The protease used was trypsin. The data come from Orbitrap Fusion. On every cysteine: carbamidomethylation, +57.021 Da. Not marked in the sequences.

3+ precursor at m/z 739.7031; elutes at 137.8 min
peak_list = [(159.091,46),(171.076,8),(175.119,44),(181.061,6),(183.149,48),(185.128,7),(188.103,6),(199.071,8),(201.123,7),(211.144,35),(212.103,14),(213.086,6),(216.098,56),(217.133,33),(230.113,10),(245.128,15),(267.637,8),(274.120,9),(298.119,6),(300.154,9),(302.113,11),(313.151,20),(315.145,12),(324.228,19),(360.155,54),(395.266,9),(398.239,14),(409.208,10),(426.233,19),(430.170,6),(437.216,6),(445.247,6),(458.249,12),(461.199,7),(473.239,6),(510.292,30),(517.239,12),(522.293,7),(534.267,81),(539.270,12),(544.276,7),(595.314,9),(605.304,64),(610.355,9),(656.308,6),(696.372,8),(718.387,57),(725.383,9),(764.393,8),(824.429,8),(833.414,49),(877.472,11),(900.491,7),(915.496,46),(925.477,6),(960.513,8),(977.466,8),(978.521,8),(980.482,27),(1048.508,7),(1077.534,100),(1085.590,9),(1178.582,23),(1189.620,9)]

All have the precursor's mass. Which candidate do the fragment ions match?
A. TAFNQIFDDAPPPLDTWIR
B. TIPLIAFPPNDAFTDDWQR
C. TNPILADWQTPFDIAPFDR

C, sequence TNPILADWQTPFDIAPFDR. How many b and y ions match? 2 for A, 3 for B and 16 for C.

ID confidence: 99%
Ion assignments: Imm-W (159.09), y1 (175.12), int. PI-CO (183.15), int. LA (185.13), a2 (188.10), b2-NH3 (199.07), int. PI (211.14), int. NP (212.10), b2 (216.10), int. PF-CO (217.13), int. QT (230.11), int. PF (245.13), y4²⁺ (267.64), int. DW-CO (274.12), int. LAD (300.15), int. DW (302.11), b3 (313.15), int. WQ (315.15), int. PIL (324.23), int. PFD (360.16), int. PILA (395.27), a4 (398.24), b4-NH3 (409.21), b4 (426.23), int. DWQ (430.17), y3 (437.22), int. PFDI (473.24), int. PILAD (510.29), y4-NH3 (517.24), b5-NH3 (522.29), y4 (534.27), y9²⁺ (539.27), int. PFDIA (544.28), y5 (605.30), b6 (610.36), int. PILADW (696.37), y6 (718.39), b7 (725.38), y7 (833.41), y8 (980.48), y9 (1077.53), y10 (1178.58)